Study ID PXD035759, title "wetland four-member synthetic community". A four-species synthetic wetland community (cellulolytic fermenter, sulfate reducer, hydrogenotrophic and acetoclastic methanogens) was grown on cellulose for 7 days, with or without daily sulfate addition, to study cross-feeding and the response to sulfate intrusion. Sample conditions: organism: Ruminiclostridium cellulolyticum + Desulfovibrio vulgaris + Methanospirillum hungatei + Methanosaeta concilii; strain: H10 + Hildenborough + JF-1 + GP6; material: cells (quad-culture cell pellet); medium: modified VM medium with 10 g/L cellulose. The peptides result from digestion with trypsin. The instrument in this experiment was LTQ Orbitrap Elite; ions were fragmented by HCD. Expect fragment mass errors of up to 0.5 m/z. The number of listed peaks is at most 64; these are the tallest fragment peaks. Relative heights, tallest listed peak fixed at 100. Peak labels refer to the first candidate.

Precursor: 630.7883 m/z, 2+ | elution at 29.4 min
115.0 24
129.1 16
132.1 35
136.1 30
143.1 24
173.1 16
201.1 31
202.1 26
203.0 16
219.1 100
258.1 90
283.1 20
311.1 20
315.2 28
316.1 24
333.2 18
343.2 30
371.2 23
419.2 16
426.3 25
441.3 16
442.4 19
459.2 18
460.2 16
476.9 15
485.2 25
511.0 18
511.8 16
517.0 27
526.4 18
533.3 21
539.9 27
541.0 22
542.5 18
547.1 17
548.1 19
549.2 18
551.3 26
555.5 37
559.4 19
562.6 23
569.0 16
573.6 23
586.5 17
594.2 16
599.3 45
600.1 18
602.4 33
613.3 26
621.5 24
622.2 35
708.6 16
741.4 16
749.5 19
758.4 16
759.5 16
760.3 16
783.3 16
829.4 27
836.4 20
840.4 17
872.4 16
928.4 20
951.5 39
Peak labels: 132.1 [y1], 219.1 [y2], 333.2 [y3], 547.1 [y5], 143.1 [b2], 258.1 [b3], 371.2 [b4], 485.2 [b5], 829.4 [b9], 928.4 [b10], 201.1 [y2-H2O], 315.2 [y3-H2O], 872.4 [y9-H2O], 343.2 [a4], 115.0 [a2 or y1-NH3], 622.2 [prec-H2O²⁺]
Call: AADLNGDGDVNSL [99%]
Mods: none; Mass error: -0.7 ppm; Bond coverage: 9 of 12; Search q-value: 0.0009; Protein match: cellulase (Ccel_1809, B8I316); Protein positions: 86-98; Taxon: Ruminiclostridium cellulolyticum; Precursor neutral mass: 1259.562 Da; Peptide ends: one end was not made by the enzyme; Order not fixed by the main ion series: G6-G8